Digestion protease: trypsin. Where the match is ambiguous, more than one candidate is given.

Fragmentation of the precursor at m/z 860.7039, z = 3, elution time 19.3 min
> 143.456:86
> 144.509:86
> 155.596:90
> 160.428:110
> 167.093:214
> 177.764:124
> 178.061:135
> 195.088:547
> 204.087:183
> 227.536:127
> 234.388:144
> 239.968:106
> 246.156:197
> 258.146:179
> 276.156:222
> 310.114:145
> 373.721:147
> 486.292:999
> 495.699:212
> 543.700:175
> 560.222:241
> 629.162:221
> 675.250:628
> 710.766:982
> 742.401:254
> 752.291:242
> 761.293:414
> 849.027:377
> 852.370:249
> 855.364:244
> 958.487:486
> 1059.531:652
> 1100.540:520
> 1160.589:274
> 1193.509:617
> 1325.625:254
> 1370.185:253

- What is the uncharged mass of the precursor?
  The neutral mass is 2579.090 Da, from (m/z − 1.00728) × 3.

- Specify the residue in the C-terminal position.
  The residue is lysine (K).

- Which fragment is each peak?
  167.093 = a2; 195.088 = b2; 258.146 = y2-18; 276.156 = y2; 310.114 = b3; 486.292 = y4; 495.699 = b9^2; 560.222 = b10^2; 675.250 = b12^2; 710.766 = b13^2; 742.401 = y6; 752.291 = b14-18^2; 761.293 = b14^2; 958.487 = y8; 1059.531 = y9; 1160.589 = y10; 1193.509 = y21^2

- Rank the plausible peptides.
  {"GHDADVEHEEDDATTSEQQPIEK": 0.99}

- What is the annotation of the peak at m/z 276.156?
  For m/z 276.156, the assignment is y2: the last 2 residues (EK), charge 1+.